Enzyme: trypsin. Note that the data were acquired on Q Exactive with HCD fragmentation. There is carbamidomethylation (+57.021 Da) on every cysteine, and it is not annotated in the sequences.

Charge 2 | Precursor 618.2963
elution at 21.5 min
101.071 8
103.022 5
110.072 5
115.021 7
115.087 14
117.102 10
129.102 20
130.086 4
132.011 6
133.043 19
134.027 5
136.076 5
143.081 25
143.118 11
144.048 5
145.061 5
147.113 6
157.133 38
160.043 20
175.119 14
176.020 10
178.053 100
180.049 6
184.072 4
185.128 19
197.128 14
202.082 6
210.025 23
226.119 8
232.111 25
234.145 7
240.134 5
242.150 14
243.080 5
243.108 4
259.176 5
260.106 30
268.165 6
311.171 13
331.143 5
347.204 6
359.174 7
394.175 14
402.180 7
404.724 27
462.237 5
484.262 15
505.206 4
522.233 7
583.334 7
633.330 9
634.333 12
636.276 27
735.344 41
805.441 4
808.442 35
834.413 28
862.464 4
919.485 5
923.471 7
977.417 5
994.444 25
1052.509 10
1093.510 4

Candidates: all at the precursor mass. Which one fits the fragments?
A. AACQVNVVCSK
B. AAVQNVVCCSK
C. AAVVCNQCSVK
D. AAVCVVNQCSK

Answer: D

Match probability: 99%
Matched peaks: y1 = 147.113, y2 = 234.145, y3 = 394.175, y4 = 522.233, y5 = 636.276, y6 = 735.344, y7 = 834.413, y8 = 994.444, y9 = 1093.510, b2 = 143.081, b3 = 242.150, b4 = 402.180, y1-H2O = 129.102, y1-NH3 = 130.086, y4-NH3 = 505.206, y6-H2O 2+ = 359.174, y8-NH3 = 977.417, a2 = 115.087, AVC internal = 331.143, immonium Q = 101.071, immonium C(cam) = 133.043